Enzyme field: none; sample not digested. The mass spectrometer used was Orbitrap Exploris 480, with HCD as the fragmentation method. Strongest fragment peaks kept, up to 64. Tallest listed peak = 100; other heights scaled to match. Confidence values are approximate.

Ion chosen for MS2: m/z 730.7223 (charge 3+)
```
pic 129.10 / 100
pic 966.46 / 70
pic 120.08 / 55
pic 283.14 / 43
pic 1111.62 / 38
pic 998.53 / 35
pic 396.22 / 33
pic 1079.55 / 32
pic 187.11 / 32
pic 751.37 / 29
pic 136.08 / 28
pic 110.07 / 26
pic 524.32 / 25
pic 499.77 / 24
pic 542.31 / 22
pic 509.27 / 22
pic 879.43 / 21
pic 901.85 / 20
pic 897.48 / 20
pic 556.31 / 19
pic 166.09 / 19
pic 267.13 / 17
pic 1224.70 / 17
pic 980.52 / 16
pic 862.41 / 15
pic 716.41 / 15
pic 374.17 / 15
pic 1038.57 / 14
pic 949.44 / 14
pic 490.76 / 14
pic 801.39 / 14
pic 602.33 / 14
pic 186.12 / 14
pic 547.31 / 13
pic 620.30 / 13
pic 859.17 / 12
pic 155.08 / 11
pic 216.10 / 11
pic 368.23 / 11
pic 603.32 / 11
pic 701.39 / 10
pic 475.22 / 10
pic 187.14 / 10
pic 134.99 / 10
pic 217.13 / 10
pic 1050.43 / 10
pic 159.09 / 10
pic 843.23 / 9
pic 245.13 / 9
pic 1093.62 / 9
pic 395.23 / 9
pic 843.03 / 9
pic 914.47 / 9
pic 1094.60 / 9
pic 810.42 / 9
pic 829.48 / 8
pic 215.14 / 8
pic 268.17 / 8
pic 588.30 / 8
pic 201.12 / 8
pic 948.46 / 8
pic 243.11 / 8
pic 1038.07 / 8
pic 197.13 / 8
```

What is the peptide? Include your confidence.
PGQLKPFETLLSQNQGGKTF
Estimated confidence: 99%

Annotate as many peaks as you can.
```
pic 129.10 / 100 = ?
pic 966.46 / 70 = y(9)
pic 120.08 / 55 = Imm-F
pic 283.14 / 43 = b(3)
pic 1111.62 / 38 = b(10)
pic 998.53 / 35 = b(9)
pic 396.22 / 33 = b(4)
pic 1079.55 / 32 = y(10)
pic 187.11 / 32 = ?
pic 751.37 / 29 = y(7)
pic 136.08 / 28 = ?
pic 110.07 / 26 = ?
pic 524.32 / 25 = b(5)
pic 499.77 / 24 = b(9) 2+
pic 542.31 / 22 = ?
pic 509.27 / 22 = y(5)
pic 879.43 / 21 = y(8)
pic 901.85 / 20 = ?
pic 897.48 / 20 = b(8)
pic 556.31 / 19 = b(10) 2+
pic 166.09 / 19 = y(1)
pic 267.13 / 17 = y(2)
pic 1224.70 / 17 = b(11)
pic 980.52 / 16 = b(9)-H2O
pic 862.41 / 15 = y(8)-NH3
pic 716.41 / 15 = ?
pic 374.17 / 15 = internal PFE
pic 1038.57 / 14 = ?
pic 949.44 / 14 = y(9)-NH3
pic 490.76 / 14 = b(9)-H2O 2+
pic 801.39 / 14 = ?
pic 602.33 / 14 = ?
pic 186.12 / 14 = internal GK
pic 547.31 / 13 = b(10)-H2O 2+
pic 620.30 / 13 = y(6)-NH3
pic 859.17 / 12 = ?
pic 155.08 / 11 = b(2)
pic 216.10 / 11 = internal SQ
pic 368.23 / 11 = a(4)
pic 603.32 / 11 = ?
pic 701.39 / 10 = internal PFETLL
pic 475.22 / 10 = y(9)-NH3 2+
pic 187.14 / 10 = internal TL-CO
pic 134.99 / 10 = ?
pic 217.13 / 10 = internal PF-CO
pic 1050.43 / 10 = ?
pic 159.09 / 10 = ?
pic 843.23 / 9 = ?
pic 245.13 / 9 = internal PF
pic 1093.62 / 9 = ?
pic 395.23 / 9 = y(3)
pic 843.03 / 9 = ?
pic 914.47 / 9 = ?
pic 1094.60 / 9 = ?
pic 810.42 / 9 = ?
pic 829.48 / 8 = ?
pic 215.14 / 8 = internal TL
pic 268.17 / 8 = ?
pic 588.30 / 8 = y(11)-NH3 2+
pic 201.12 / 8 = internal LS
pic 948.46 / 8 = y(9)-H2O
pic 243.11 / 8 = internal QN
pic 1038.07 / 8 = ?
pic 197.13 / 8 = internal TL-H2O
```

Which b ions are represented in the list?
b2, b3, b4, b5, b8, b9, b10 and b11.